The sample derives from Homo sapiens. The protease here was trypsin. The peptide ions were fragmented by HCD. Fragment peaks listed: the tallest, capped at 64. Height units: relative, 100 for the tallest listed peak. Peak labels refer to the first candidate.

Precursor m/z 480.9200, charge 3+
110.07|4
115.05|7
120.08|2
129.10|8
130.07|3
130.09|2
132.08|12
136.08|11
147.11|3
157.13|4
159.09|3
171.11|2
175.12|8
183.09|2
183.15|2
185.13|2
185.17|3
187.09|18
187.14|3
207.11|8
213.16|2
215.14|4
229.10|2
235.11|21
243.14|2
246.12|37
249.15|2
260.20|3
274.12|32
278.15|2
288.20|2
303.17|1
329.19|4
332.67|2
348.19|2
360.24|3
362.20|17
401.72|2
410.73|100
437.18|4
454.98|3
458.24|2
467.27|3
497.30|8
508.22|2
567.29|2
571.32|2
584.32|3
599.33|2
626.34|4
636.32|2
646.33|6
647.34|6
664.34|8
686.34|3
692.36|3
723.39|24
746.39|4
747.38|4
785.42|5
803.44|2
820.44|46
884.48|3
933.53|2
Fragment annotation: 175.12 (y1); 360.24 (y3); 497.30 (y4); 249.15 (y4(2+)); 626.34 (y5); 723.39 (y6); 362.20 (y6(2+)); 820.44 (y7); 410.73 (y7(2+)); 933.53 (y8); 467.27 (y8(2+)); 584.32 (y10(2+)); 274.12 (b2); 437.18 (b3); 508.22 (b4); 401.72 (y7-H2O(2+)); 246.12 (a2); 157.13 (internal AI-CO); 185.13 (internal AI); 207.11 (internal YA-CO); 235.11 (internal YA); 348.19 (internal YAI); 646.33 (internal PPEHGK); 110.07 (imm(H)); 136.08 (imm(Y)); 159.09 (imm(W))
Candidate: SWYAIPPEHGKR (very strong, 99%)
Mods: none
Calculated monoisotopic mass: 1439.7310 Da
Mass error: +5.0 ppm
Matched intensity: 72%
Cleavages seen: 9 of 11
Order not fixed by the main ion series: S1-W2, G10-K11